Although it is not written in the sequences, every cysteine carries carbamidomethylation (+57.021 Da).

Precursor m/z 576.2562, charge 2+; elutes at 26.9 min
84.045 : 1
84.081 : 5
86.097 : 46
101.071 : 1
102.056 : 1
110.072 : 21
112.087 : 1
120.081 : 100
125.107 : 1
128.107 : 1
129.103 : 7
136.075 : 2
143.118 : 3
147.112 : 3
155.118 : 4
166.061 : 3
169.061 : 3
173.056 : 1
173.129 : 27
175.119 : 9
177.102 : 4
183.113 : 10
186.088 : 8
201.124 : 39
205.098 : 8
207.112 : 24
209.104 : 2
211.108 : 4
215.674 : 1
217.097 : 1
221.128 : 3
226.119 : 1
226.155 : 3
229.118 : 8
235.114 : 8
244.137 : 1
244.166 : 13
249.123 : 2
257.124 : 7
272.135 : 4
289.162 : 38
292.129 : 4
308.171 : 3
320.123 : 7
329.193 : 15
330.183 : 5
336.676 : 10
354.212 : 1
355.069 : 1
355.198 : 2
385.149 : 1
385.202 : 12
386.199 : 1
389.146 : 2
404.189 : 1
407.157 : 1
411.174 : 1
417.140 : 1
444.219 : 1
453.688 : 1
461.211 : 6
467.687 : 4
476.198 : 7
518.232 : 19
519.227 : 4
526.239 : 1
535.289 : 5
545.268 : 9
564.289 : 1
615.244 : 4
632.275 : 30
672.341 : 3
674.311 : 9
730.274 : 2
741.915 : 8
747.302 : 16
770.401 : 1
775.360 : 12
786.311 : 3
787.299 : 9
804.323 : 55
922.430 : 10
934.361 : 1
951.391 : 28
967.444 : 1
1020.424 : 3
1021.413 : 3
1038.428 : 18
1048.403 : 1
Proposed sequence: LSFGDNGGDNR (very high)
Calculated mass: 1150.5003 Da
Mass error: -2.1 ppm
Intensity explained: 65%
Cleavages seen: 10 of 10
Source protein: Epimerase/dehydratase (FRAAL6256, Q0RCE6)
Position in protein: 258-268
Precursor neutral mass: 1150.498 Da
Order taken from the database: none
Peak assignments:
m/z 175.119: y1 +R
m/z 289.162: y2 +N
m/z 404.189: y3 +D
m/z 461.211: y4 +G
m/z 518.232: y5 +G
m/z 632.275: y6 +N
m/z 747.302: y7 +D
m/z 804.323: y8 +G
m/z 951.391: y9 +F
m/z 476.198: y9++
m/z 1038.428: y10 +S
m/z 201.124: b2 +LS
m/z 272.135: y2-NH3
m/z 615.244: y6-NH3
m/z 730.274: y7-NH3
m/z 786.311: y8-H2O
m/z 787.299: y8-NH3
m/z 934.361: y9-NH3
m/z 467.687: y9-NH3++
m/z 183.113: b2-H2O
m/z 330.183: b3-H2O
m/z 173.129: a2
m/z 173.056: internal GD
m/z 177.102: internal FG-CO
m/z 205.098: internal FG
m/z 292.129: internal SFG
m/z 320.123: internal FGD
m/z 407.157: internal SFGD
m/z 86.097: Imm-L/I
m/z 112.087: Imm-R-NH3
m/z 120.081: Imm-F

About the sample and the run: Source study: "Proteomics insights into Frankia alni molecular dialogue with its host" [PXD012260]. Sample species: Frankia alni ACN14a. Conditions of this sample: strain: ACN14a. The sample was digested using trypsin. Acquisition instrument: Q Exactive.